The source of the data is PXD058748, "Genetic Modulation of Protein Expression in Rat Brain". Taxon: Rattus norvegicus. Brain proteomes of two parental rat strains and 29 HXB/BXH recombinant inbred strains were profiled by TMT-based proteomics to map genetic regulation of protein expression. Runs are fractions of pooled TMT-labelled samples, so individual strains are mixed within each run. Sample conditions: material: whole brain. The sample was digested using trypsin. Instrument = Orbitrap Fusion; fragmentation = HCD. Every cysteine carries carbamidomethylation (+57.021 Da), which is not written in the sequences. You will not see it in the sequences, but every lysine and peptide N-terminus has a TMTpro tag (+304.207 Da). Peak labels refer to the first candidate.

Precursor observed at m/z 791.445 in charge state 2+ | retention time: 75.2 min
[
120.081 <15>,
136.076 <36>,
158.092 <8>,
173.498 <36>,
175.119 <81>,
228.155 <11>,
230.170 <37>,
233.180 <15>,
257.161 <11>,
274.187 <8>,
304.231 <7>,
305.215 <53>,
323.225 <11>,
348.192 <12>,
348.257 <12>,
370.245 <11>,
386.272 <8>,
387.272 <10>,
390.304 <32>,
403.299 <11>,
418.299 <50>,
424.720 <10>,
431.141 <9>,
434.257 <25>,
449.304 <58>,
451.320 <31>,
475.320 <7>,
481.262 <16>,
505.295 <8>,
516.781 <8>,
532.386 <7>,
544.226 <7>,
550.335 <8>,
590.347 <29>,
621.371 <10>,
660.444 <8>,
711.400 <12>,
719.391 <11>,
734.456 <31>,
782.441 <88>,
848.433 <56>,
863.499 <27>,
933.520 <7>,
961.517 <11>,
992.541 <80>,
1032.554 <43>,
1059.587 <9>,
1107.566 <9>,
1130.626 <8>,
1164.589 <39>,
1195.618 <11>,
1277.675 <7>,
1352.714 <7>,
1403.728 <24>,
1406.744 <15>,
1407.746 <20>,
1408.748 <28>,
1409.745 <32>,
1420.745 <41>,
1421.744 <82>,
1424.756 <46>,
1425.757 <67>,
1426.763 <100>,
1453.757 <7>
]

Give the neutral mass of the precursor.
From (m/z − 1.00728) × 2 we get 1580.875 Da.

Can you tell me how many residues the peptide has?
11 amino acid residues.

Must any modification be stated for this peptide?
No reportable modification.

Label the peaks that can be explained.
- 175.119: y1
- 274.187: y2
- 387.272: y3
- 550.335: y4
- 621.371: y5
- 734.456: y6
- 863.499: y7
- 992.541: y8
- 1107.566: y9
- 1164.589: y10
- 418.299: b1
- 475.320: b2
- 590.347: b3
- 719.391: b4
- 848.433: b5
- 961.517: b6
- 1032.554: b7
- 1195.618: b8
- 158.092: y1-NH3
- 257.161: y2-NH3
- 370.245: y3-NH3
- 390.304: a1
- 933.520: a6
- 782.441: precursor-H2O++
- 348.192: int(IAY)
- 431.141: int(GDEE)
- 136.076: Y immonium
- 305.215: intact tag

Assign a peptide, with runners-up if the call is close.
IGDEEIAYLVR
Posterior probability: 99%
Competing matches: none

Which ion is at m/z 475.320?
The signal at m/z 475.320 is annotated b2: the first 2 residues (IG), charge 1+.

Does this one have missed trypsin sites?
Missed cleavages: none.

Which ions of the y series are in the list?
y1, y2, y3, y4, y5, y6, y7, y8, y9 and y10.

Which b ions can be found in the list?
b1, b2, b3, b4, b5, b6, b7 and b8.